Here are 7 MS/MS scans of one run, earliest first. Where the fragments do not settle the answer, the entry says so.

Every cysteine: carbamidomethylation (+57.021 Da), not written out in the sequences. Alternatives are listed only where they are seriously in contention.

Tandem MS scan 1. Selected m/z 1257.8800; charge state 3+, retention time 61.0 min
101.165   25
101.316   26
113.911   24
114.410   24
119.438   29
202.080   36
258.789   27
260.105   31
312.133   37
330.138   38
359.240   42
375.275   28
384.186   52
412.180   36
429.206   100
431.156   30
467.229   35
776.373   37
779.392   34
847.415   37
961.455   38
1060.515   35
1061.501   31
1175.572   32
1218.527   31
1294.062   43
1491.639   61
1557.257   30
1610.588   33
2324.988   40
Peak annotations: 429.21 is b5, 359.24 is y3, 330.14 is b4, 961.46 is y9, 847.42 is y8, 776.37 is y7, 312.13 is b4-H2O, 412.18 is b5-NH3, 1060.52 is y10, 431.16 is int. WED
Best match: AGSNVMQTFTFSASEDNM(+15.99)ESKWEDVNAAACDLAR isolated at M+3 - 35% or AGSNVM(+15.99)QTFTFSASEDNMESKWEDVNAAACDLAR isolated at M+3 - 10% or AGSNVMQTFTFSASEDNMESKW(+15.99)EDVNAAACDLAR isolated at M+3 - 5%
Neutral mass: 3770.618 Da (M+3 peak)

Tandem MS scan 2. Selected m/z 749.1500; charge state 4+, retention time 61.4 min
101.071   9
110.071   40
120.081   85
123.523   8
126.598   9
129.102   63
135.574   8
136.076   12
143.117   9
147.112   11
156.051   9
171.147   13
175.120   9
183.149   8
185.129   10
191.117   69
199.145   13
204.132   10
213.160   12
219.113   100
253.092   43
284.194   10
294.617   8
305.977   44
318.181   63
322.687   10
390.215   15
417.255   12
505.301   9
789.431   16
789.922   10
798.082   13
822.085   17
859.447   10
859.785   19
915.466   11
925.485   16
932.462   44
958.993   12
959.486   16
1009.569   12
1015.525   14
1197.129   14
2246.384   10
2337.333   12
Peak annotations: 219.11 is b2, 120.08 is immonium F, 191.12 is a2, 129.10 is y1-H2O, 318.18 is b3, 253.09 is int. HD, 110.07 is immonium H, 859.79 is y22^3 13C, 789.43 is y13^2, 925.49 is y24^3, 1015.53 is y17^2, 199.15 is int. VV, 798.08 is y20^3, 171.15 is int. VV-CO, 417.26 is b4, 1009.57 is y8, 213.16 is int. VL, 958.99 is y16^2, 147.11 is y1, 915.47 is y15^2, 859.45 is y22^3, 185.13 is int. LA, 284.19 is int. VLA, 101.07 is immonium Q, 505.30 is y8^2
Best match: AFVVLASQFLSHDPEQLTKELQQHVK isolated at M+1 - 70% or AFVVLASQ(+0.98)FLSHDPEQLTKELQQHVK - 15%
Neutral mass: 2992.571 Da (M+1 peak)

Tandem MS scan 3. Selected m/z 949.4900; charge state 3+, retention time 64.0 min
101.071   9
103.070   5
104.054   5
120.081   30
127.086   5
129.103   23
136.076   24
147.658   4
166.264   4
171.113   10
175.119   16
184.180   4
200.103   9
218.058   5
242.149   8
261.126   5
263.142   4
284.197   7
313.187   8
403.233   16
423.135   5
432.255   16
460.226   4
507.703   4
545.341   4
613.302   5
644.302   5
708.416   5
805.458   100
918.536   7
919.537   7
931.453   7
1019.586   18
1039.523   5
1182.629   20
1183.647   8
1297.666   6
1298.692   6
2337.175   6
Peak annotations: 805.46 is y6, 120.08 is immonium F, 136.08 is immonium Y, 1019.59 is y8, 175.12 is y1, 403.23 is y6^2, 432.26 is y3, 171.11 is b2, 200.10 is int. AQ, 101.07 is immonium Q, 1183.65 is b12, 242.15 is int. GIA, 313.19 is int. LAQ, 284.20 is b3, 919.54 is y7 13C, 918.54 is y7, 1297.67 is y10, 423.14 is int. CFD, 104.05 is immonium M, 261.13 is int. M(+15.99)L, 218.06 is int. GC, 545.34 is y4, 460.23 is int. AQM(+15.99)L
Best match: IGIAAQM(+15.99)LGLAQGCFDYTIPYIKER isolated at M+2 - 95%
Molecular formula: C128H202N32O37S2
Neutral mass: 2845.448 Da (M+2 peak)

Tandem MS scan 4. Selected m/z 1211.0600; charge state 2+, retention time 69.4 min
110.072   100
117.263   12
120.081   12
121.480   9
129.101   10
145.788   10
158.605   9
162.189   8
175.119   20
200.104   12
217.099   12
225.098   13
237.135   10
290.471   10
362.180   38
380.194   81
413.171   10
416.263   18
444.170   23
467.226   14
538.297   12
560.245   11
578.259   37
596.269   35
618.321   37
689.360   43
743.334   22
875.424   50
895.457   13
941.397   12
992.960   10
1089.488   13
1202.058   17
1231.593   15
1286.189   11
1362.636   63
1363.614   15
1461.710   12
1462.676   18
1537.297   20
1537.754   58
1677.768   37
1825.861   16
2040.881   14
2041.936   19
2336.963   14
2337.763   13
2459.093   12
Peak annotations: 110.07 is immonium H, 380.19 is b3, 1362.64 is y11, 875.42 is y7, 689.36 is y6, 362.18 is b3-H2O, 1677.77 is y14, 618.32 is y5, 578.26 is b5-H2O, 596.27 is b5, 743.33 is b6, 175.12 is y1, 416.26 is y3, 1202.06 is parent-NH3^2, 1231.59 is y10, 467.23 is b4, 1089.49 is y18^2, 225.10 is int. HS, 120.08 is immonium F, 1461.71 is y12, 941.40 is b8-H2O
Best match: ELHSEFSEVMNEIWASDQIR isolated at M+1 - 90%
Molecular formula: C105H158N28O36S
Neutral mass: 2420.105 Da (M+1 peak)

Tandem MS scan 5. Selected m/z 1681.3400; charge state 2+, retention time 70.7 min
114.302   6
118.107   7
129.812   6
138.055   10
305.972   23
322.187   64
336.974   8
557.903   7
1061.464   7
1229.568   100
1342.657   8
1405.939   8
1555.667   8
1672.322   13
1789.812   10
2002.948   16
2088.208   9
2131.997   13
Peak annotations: 1229.57 is y11, 322.19 is y2, 2002.95 is y19, 2132.00 is y20, 1672.32 is parent-NH3^2, 1342.66 is y12, 1061.46 is y9
Best match: EGSVTSVNLTKLEGGVAYNVIPATMSASFDFR isolated at M+1 - 45% or EGSVTSVN(+0.98)LTKLEGGVAYNVIPATMSASFDFR - 10%
Neutral mass: 3360.665 Da (M+1 peak)

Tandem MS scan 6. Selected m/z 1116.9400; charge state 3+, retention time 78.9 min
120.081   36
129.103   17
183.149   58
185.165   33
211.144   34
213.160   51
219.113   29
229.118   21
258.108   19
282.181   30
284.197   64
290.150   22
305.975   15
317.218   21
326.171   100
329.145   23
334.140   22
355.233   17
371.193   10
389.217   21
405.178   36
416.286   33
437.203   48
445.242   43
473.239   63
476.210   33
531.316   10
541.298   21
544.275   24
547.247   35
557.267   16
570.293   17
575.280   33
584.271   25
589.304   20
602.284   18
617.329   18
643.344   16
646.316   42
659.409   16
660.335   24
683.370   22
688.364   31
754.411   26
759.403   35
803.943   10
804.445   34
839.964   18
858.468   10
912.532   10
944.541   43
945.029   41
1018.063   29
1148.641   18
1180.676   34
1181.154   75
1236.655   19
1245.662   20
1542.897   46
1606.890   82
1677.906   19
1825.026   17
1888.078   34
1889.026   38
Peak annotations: 326.17 is int. VEP, 1606.89 is y15, 284.20 is b3, 473.24 is int. PIDF, 213.16 is b2, 1542.90 is y15-CH4SO, 944.54 is y18^2, 120.08 is immonium F, 405.18 is int. AFAD, 759.40 is b8, 804.45 is y15^2 13C, 1888.08 is y18, 185.17 is a2, 416.29 is y4, 688.36 is b7, 282.18 is int. PIA, 1018.06 is y19^2, 329.15 is int. ADAA, 290.15 is int. AFA, 334.14 is int. FAD, 389.22 is int. VAFA, 317.22 is y3, 1677.91 is y16, 258.11 is int. ADA, 1236.66 is y23-NH3^2, 617.33 is b6, 570.29 is int. PIDFP, 129.10 is y1-H2O, 659.41 is y6, 531.32 is y5, 803.94 is y15^2, 371.19 is int. AAVE, 912.53 is y18-CH4SO^2, 858.47 is b9
Best match: IVAFADAAVEPIDFPIAPVYAASM(+15.99)VLKDVGLK isolated at M+2 - 90%
Molecular formula: C157H248N34O44S
Neutral mass: 3347.798 Da (M+2 peak)

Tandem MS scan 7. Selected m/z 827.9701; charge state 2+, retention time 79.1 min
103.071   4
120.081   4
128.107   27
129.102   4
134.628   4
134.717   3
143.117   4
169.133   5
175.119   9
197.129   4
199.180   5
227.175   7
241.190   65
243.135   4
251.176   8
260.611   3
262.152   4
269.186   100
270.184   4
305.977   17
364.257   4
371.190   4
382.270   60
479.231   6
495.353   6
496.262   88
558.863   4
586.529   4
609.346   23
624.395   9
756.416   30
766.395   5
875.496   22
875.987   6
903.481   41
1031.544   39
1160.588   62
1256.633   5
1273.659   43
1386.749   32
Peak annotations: 269.19 is b2, 496.26 is y4, 241.19 is a2, 1160.59 is y9, 382.27 is b3, 1273.66 is y10, 903.48 is y7, 1031.54 is y8, 1386.75 is y11, 756.42 is y6, 128.11 is a1, 609.35 is y5, 624.40 is b5, 175.12 is y1, 251.18 is b2-H2O, 227.18 is int. LL, 479.23 is y4-NH3, 495.35 is b4, 1256.63 is y10-NH3, 199.18 is int. LL-CO, 262.15 is y2, 120.08 is immonium F, 371.19 is int. LEQ, 364.26 is b3-H2O, 243.14 is int. LE
Best match: (+42.01)-ILLLEQFFLPHSR - 80%
Neutral mass: 1653.926 Da

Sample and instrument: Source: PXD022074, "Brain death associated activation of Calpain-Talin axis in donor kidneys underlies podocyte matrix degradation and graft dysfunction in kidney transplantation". Species sampled: Homo sapiens. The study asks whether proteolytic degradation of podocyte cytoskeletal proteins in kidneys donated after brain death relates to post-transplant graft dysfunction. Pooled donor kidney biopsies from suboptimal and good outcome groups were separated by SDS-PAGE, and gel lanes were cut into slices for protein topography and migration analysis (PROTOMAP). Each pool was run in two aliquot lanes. Experimental condition: run type: fraction series; material: kidney cortex biopsy, pooled; fraction: gel slice 15. Cleaved with trypsin. The peptides were measured on Q Exactive HF.